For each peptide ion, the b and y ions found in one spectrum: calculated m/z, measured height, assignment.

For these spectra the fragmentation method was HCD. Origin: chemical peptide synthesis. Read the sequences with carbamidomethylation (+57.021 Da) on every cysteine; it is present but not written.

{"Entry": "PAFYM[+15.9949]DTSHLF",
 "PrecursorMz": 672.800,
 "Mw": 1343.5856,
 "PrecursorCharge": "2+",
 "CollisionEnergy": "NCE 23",
 "ms2": [[533.719,1000,"b9^2"],[590.261,850,"b10^2"],[166.086,340,"y1"],[1176.503,300,"y9"],[169.097,290,"b2"],[1029.435,230,"y8"],[316.166,190,"b3"],[279.170,140,"y2"],[866.371,130,"y7"],[1247.540,100,"y10"],[588.755,80,"y9^2"],[929.371,80,"b8"],[604.309,70,"y5"],[741.291,70,"b6"],[503.261,50,"y4"],[624.274,50,"y10^2"],[719.336,50,"y6"],[416.229,40,"y3"],[479.229,40,"b4"],[515.221,30,"y8^2"],[626.264,30,"b5"]]}

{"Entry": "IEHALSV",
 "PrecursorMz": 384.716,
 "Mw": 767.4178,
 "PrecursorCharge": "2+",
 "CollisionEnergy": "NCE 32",
 "ms2": [[380.193,1000,"b3"],[451.230,920,"b4"],[118.086,700,"y1"],[205.118,630,"y2"],[564.314,260,"b5"],[651.346,130,"b6"],[243.134,30,"b2"],[655.341,30,"y6"],[326.177,20,"b6^2"],[526.298,20,"y5"]]}

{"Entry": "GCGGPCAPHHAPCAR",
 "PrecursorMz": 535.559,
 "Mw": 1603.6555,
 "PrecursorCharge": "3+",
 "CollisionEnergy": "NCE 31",
 "ms2": [[694.309,1000,"y13^2"],[637.287,260,"y11^2"],[665.798,190,"y12^2"],[503.239,130,"y4"],[218.059,120,"b2"],[945.447,120,"y8"],[711.336,100,"y6"],[574.277,90,"y5"],[473.227,80,"y8^2"],[508.746,40,"y9^2"],[275.081,30,"b3"],[356.171,30,"y6^2"],[424.701,30,"y7^2"],[588.761,30,"y10^2"],[848.394,20,"y7"],[1016.484,20,"y9"],[175.119,10,"y1"],[332.102,10,"b4"]]}

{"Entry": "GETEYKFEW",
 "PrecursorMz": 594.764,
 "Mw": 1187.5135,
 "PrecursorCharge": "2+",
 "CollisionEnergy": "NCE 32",
 "ms2": [[205.097,1000,"y1"],[187.071,960,"b2"],[772.366,960,"y5"],[609.303,480,"y4"],[984.431,300,"b8"],[1002.457,280,"y7"],[901.409,260,"y6"],[288.119,240,"b3"],[855.388,220,"b7"],[481.208,130,"y3"],[417.162,100,"b4"],[580.225,70,"b5"],[334.140,60,"y2"],[492.719,50,"b8^2"],[708.320,40,"b6"]]}

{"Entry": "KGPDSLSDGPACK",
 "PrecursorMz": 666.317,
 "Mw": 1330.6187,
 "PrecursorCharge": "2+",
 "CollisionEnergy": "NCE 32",
 "ms2": [[532.255,1000,"y5"],[307.143,610,"y2"],[800.378,480,"b8"],[1203.531,460,"y12"],[734.314,360,"y7"],[1025.490,310,"b11"],[573.758,300,"y11^2"],[934.430,300,"y9"],[857.400,240,"b9"],[398.203,220,"b4"],[147.113,190,"y1"],[475.233,180,"y4"],[647.282,150,"y6"],[1146.510,140,"y11"],[1185.521,140,"b12"],[847.398,120,"y8"],[1049.457,110,"y10"],[598.320,100,"b6"],[602.269,100,"y12^2"],[186.124,80,"b2"],[378.181,70,"y3"],[685.352,60,"b7"],[477.730,50,"b10^2"],[513.249,40,"b11^2"],[429.204,30,"b9^2"],[485.235,30,"b5"],[593.264,30,"b12^2"],[954.453,20,"b10"]]}

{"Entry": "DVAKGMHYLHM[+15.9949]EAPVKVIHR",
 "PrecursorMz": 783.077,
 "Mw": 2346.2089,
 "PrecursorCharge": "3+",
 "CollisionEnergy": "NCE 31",
 "ms2": [[848.547,1000,"y7"],[967.498,500,"y16^2"],[215.103,367,"b2"],[175.119,333,"y1"],[750.342,333,"b13^2"],[666.864,300,"y11^2"],[714.824,300,"b12^2"],[652.425,233,"y5"],[919.584,233,"y8"],[1048.626,233,"y9"],[460.295,200,"y8^2"],[873.467,200,"y14^2"],[1015.503,200,"b9"],[424.777,167,"y7^2"],[425.262,167,"y3"],[576.785,167,"b10^2"],[286.140,133,"b3"],[524.330,133,"y4"],[598.334,133,"y10^2"],[723.406,133,"y12^2"],[739.356,133,"b7"],[1067.064,133,"y18^2"],[312.178,100,"y2"],[471.256,100,"b5"],[602.297,100,"b6"],[650.302,100,"b11^2"],[804.938,100,"y13^2"],[902.419,100,"b8"],[938.987,100,"y15^2"],[1031.546,100,"y17^2"],[751.494,67,"y6"],[1152.562,67,"b10"],[1195.662,67,"y10"]]}

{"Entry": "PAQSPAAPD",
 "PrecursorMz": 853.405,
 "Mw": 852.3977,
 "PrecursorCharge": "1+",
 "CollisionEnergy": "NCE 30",
 "ms2": [[623.315,1000,"b7"],[231.098,720,"y2"],[470.225,630,"y5"],[297.156,580,"b3"],[384.188,580,"b4"],[552.278,190,"b6"],[169.097,180,"b2"],[302.135,180,"y3"],[557.257,120,"y6"],[481.241,110,"b5"]]}

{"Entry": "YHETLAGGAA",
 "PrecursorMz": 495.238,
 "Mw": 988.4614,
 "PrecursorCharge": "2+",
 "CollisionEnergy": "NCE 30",
 "ms2": [[829.384,1000,"b8"],[161.092,320,"y2"],[900.421,230,"b9"],[644.304,180,"b5"],[301.130,170,"b2"],[715.341,170,"b6"],[415.196,110,"b8^2"],[430.172,100,"b3"],[772.362,90,"b7"],[531.220,70,"b4"],[386.685,60,"b7^2"],[275.135,50,"y4"],[218.114,40,"y3"],[346.172,40,"y5"]]}

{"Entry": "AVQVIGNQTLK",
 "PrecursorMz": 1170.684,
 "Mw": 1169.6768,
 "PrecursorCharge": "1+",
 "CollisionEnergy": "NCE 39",
 "ms2": [[299.171,1000,"b3"],[398.240,290,"b4"],[171.113,180,"b2"],[660.367,100,"y6"],[361.245,80,"y3"],[773.452,70,"y7"],[260.197,60,"y2"],[147.113,40,"y1"],[603.346,40,"y5"],[489.303,30,"y4"]]}

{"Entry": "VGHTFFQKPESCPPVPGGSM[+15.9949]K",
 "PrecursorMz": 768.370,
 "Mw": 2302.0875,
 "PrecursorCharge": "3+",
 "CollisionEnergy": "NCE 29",
 "ms2": [[592.276,1000,"y6"],[885.450,690,"y9"],[443.229,535,"y9^2"],[294.156,451,"b3"],[395.204,225,"b4"],[788.397,225,"y8"],[709.830,211,"b12^2"],[817.399,197,"b7"],[1358.608,197,"y13"],[689.341,183,"b6"],[542.272,141,"b5"],[679.808,141,"y13^2"],[954.953,141,"y17^2"],[1005.481,141,"b19^2"],[1418.652,141,"b12"],[856.417,113,"b15^2"],[945.494,113,"b8"],[743.855,99,"y14^2"],[881.419,85,"y16^2"],[147.113,70,"y1"],[758.356,70,"b13^2"],[1045.480,70,"y10"],[1132.513,70,"y11"],[1171.589,70,"b10"],[629.814,56,"b11^2"],[495.223,42,"y5"],[691.344,42,"y7"],[586.298,28,"b10^2"],[806.882,28,"b14^2"]]}

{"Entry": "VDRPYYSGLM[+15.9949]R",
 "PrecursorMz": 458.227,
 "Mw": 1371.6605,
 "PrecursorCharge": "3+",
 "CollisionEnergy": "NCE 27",
 "ms2": [[631.320,1000,"b5"],[579.292,860,"y5"],[637.303,690,"y10^2"],[492.260,630,"y4"],[794.383,340,"b6"],[579.790,220,"y9^2"],[322.154,160,"y2"],[290.150,150,"y5^2"],[435.238,150,"y3"],[397.695,100,"b6^2"],[742.355,100,"y6"],[441.211,90,"b7^2"],[175.119,70,"y1"],[938.437,70,"b8"],[246.634,50,"y4^2"],[218.123,40,"y3^2"],[316.164,40,"b5^2"],[215.103,30,"b2"],[468.257,30,"b4"],[881.415,30,"b7"],[371.681,20,"y6^2"],[501.739,20,"y8^2"],[1002.471,20,"y8"]]}

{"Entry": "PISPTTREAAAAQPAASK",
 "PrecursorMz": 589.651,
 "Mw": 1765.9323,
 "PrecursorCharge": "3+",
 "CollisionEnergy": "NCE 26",
 "ms2": [[778.905,1000,"y16^2"],[735.389,299,"y15^2"],[211.144,175,"b2"],[835.447,144,"y17^2"],[298.176,113,"b3"],[473.272,72,"y5"],[647.841,31,"b13^2"],[147.113,21,"y1"],[234.145,21,"y2"],[548.293,21,"b11^2"],[583.812,21,"b12^2"],[672.367,21,"y7"],[743.405,21,"y8"],[305.182,10,"y3"],[477.256,10,"b9^2"],[512.775,10,"b10^2"],[601.330,10,"y6"]]}

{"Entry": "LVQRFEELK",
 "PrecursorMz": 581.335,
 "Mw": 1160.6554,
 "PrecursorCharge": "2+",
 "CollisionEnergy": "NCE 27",
 "ms2": [[902.473,1000,"b7"],[1015.557,880,"b8"],[147.113,630,"y1"],[260.197,490,"y2"],[949.510,290,"y7"],[773.430,260,"b6"],[389.239,160,"y3"],[451.740,160,"b7^2"],[524.793,160,"y8^2"],[213.160,140,"b2"],[475.259,110,"y7^2"],[497.319,60,"b4"],[508.282,40,"b8^2"],[644.388,40,"b5"],[821.452,40,"y6"],[333.179,30,"y5^2"],[387.219,30,"b6^2"],[518.282,30,"y4"],[665.350,30,"y5"],[1048.579,30,"y8"]]}

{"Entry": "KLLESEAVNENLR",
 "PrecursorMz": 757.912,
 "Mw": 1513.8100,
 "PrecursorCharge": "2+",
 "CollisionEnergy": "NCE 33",
 "ms2": [[1031.512,1000,"y9"],[1273.638,848,"y11"],[1160.554,814,"y10"],[815.437,627,"y7"],[175.119,390,"y1"],[645.331,356,"y5"],[744.400,356,"y6"],[944.480,339,"y8"],[1386.722,305,"y12"],[242.186,254,"b2"],[355.270,237,"b3"],[402.246,220,"y3"],[484.313,119,"b4"],[531.289,102,"y4"],[288.203,85,"y2"],[700.388,68,"b6"],[771.425,68,"b7"],[571.345,51,"b5"],[693.865,51,"y12^2"],[870.493,51,"b8"],[637.323,34,"y11^2"]]}